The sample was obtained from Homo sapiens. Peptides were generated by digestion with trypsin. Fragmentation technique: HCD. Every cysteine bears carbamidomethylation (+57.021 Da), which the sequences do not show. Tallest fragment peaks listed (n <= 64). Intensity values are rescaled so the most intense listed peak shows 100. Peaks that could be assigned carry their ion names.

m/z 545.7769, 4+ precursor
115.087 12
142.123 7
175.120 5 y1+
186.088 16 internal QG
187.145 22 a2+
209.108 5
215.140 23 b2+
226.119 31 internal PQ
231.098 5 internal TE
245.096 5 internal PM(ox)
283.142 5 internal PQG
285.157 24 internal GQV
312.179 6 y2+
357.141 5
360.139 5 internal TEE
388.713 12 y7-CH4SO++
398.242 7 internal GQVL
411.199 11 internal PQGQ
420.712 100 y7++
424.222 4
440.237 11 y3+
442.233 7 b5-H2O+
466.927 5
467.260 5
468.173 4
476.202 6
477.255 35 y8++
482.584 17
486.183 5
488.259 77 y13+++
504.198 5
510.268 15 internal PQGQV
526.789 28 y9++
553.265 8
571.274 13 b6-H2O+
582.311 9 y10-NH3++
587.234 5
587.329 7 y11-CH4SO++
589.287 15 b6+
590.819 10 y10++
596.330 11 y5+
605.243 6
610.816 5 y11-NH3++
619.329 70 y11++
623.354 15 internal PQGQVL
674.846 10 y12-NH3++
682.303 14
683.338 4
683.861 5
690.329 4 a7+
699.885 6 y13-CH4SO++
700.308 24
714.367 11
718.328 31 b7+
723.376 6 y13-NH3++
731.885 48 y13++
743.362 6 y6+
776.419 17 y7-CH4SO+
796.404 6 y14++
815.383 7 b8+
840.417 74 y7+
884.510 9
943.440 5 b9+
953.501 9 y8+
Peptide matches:
- LTGSTEEPQGQVLPM(ox)GVQHR	99%
Modifications: oxidation on M15; Calculated mass: 2179.0692 Da; From protein: Coiled-coil domain-containing protein 40 (CCDC40, Q4G0X9); Residues: 184-203; Neutral mass: 2179.078 Da; Residues whose order the peaks leave open: L1-T2, G3-E6, G16-V17